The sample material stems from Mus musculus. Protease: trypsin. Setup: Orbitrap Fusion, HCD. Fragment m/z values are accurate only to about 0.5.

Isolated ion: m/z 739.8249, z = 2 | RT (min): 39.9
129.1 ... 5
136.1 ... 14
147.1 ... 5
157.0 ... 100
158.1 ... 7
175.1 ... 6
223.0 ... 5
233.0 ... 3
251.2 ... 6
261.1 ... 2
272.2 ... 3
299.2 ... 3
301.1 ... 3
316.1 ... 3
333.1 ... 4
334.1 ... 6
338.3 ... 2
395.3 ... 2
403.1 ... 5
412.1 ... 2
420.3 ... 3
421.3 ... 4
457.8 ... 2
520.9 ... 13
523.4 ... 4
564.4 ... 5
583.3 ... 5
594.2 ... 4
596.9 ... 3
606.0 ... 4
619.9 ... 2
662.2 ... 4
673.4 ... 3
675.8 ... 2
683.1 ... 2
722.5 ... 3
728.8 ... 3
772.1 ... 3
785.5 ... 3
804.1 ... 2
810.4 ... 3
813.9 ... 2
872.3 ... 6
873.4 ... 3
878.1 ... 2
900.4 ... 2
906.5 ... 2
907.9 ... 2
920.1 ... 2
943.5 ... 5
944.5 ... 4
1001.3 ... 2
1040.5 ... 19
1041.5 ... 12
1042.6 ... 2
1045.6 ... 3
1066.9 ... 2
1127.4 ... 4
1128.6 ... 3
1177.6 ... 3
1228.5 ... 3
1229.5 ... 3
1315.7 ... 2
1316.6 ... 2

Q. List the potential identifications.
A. YSTSPASSDYSWK [0.99]

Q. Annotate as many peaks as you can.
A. 147.1 [y1], 333.1 [y2], 420.3 [y3], 583.3 [y4], 785.5 [y6], 872.3 [y7], 943.5 [y8], 1040.5 [y9], 520.9 [y9++], 1127.4 [y10], 564.4 [y10++], 1228.5 [y11], 251.2 [b2], 129.1 [y1-H2O], 316.1 [y2-NH3], 403.1 [y3-NH3], 233.0 [b2-H2O], 334.1 [b3-H2O], 421.3 [b4-H2O], 223.0 [a2], 873.4 [y7 isotope], 944.5 [y8 isotope], 1041.5 [y9 isotope], 1128.6 [y10 isotope]